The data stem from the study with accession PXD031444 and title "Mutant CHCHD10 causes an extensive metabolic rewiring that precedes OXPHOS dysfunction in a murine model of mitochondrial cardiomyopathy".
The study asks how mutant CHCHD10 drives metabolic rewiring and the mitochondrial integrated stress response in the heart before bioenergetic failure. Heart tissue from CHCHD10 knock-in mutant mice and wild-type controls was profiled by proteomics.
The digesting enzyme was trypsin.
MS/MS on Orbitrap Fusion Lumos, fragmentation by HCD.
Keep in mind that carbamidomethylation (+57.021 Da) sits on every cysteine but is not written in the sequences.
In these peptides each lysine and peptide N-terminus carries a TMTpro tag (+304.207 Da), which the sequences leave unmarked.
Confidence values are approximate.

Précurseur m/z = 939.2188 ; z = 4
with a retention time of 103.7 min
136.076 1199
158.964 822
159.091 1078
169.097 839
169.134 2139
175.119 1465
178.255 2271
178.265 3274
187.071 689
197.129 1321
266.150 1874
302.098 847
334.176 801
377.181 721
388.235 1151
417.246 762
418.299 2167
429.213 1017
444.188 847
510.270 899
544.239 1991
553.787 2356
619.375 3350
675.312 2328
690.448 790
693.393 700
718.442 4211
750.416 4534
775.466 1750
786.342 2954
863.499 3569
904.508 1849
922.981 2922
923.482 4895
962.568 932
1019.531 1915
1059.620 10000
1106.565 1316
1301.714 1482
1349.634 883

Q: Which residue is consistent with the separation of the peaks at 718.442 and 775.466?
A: Here the gap is 57.024, a match for glycine (G) with its residue mass of 57.021.

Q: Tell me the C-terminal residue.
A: Arginine (R)

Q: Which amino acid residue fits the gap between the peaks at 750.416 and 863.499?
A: The distance between the peaks is 113.083, which fits the residue mass of leucine or isoleucine (L/I), 113.084.

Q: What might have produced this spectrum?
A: ISNVGEDSCTVQWEPPAYDGGQPVLGYILER
Reliability: 99%

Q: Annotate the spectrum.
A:
ion	m/z
y1	175.119
y3	417.246
y5	693.393
y6	750.416
y7	863.499
y8	962.568
y9	1059.620
y12	1301.714
y17^2+	922.981
b1	418.299
b3	619.375
b4	718.442
b5	775.466
b6	904.508
b7	1019.531
b8	1106.565
b10-18	1349.634
a4	690.448
internal-PA	169.097
internal-PV-28	169.134
internal-GE	187.071
internal-PV	197.129
internal-PPA	266.150
internal-GED	302.098
internal-LGY	334.176
internal-PPAY	429.213
internal-QWE	444.188
internal-PPAYD	544.239
imm. Y	136.076
imm. W	159.091
y17^2+ 13C	923.482

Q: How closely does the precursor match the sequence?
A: The mass error is +3.8 ppm, as the calculated m/z is 939.2152.